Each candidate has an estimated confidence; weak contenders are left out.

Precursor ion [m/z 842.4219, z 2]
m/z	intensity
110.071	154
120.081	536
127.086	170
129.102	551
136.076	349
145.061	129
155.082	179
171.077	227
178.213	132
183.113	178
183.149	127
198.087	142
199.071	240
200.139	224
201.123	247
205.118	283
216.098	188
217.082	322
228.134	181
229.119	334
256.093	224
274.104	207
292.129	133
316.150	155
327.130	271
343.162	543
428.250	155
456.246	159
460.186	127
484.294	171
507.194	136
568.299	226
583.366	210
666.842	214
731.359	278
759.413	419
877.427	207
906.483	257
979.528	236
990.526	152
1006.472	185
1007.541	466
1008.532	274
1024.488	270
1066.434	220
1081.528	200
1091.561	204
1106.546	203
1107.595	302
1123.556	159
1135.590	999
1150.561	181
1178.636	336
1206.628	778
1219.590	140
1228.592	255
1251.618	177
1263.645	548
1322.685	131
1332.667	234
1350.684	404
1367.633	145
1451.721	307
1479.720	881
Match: IDNIFRFTQAGSEVS
Chance of being right: 99%
Modifications: none; Formula: C74H114N20O25; Calculated mass: 1682.8264 Da; Precursor error: +1.7 ppm; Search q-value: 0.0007; From protein: ATP synthase F(1) complex subunit beta, mitochondrial (ATP5F1B, P06576); Location: 305-319; Neutral mass: 1682.829 Da
What each peak is:
| m/z | ion |
|---|---|
| 120.081 | immonium F |
| 145.061 | internal GS |
| 198.087 | internal AGS-H2O |
| 199.071 | internal SE-H2O |
| 200.139 | internal NI-CO |
| 201.123 | a2 |
| 205.118 | y2 |
| 216.098 | internal AGS |
| 217.082 | internal SE |
| 228.134 | internal NI |
| 229.119 | b2 |
| 256.093 | internal GSE-H2O |
| 274.104 | internal GSE |
| 316.150 | y3-H2O |
| 343.162 | b3 |
| 428.250 | a4 |
| 456.246 | b4 |
| 568.299 | b9^2 |
| 666.842 | b12-H2O^2 |
| 731.359 | b13-H2O^2 |
| 759.413 | b6 |
| 906.483 | b7 |
| 1007.541 | b8 |
| 1081.528 | y10 |
| 1107.595 | a9 |
| 1135.590 | b9 |
| 1178.636 | a10 |
| 1206.628 | b10 |
| 1228.592 | y11 |
| 1263.645 | b11 |
| 1322.685 | a12 |
| 1332.667 | b12-H2O |
| 1350.684 | b12 |
| 1451.721 | a13 |
| 1479.720 | b13 |

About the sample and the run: The sample comes from Homo sapiens. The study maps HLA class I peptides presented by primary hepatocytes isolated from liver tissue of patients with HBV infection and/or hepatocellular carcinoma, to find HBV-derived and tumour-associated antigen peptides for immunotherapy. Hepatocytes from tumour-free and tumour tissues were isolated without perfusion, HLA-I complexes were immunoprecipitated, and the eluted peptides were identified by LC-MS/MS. Sample details: extract: HLA-I bound peptides (immunoprecipitation). Enzyme field: none; sample not digested. Mass spectrometer: Orbitrap Fusion Lumos. Fragmentation method: HCD.